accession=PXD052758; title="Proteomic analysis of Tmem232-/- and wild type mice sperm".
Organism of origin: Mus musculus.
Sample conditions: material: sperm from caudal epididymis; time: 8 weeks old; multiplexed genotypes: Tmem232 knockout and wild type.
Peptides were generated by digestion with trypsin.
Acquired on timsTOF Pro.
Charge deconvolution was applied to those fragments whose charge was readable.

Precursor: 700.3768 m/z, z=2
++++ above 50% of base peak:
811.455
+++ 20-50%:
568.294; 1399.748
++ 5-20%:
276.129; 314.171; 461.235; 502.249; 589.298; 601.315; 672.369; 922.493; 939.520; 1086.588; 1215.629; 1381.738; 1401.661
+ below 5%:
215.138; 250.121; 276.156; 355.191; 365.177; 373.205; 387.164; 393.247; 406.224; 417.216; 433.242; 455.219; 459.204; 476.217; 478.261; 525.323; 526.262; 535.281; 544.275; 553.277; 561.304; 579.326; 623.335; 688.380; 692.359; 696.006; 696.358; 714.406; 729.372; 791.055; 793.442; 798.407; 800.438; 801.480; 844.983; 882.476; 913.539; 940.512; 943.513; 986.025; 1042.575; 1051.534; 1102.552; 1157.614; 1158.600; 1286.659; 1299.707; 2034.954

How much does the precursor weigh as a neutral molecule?
Applying (m/z − 1.00728) × 2 yields 1398.739 Da.

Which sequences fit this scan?
LAEFQPLVEEPK [0.99]

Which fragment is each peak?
{"314.171": "b3", "355.191": "y3-H2O", "373.205": "y3", "406.224": "y7(2+)", "433.242": "a4", "461.235": "b4", "476.217": "int AEFQ", "502.249": "y4", "535.281": "y9-NH3(2+)", "561.304": "a5", "568.294": "int PLVEE", "589.298": "b5", "601.315": "y5", "714.406": "y6", "793.442": "y7-H2O", "811.455": "y7", "922.493": "y8-NH3", "939.520": "y8", "1086.588": "y9", "1215.629": "y10", "1286.659": "y11", "1399.748": "precursor"}

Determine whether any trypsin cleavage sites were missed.
Zero missed sites.

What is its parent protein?
Albumin (Alb, P07724), residues 398 to 409.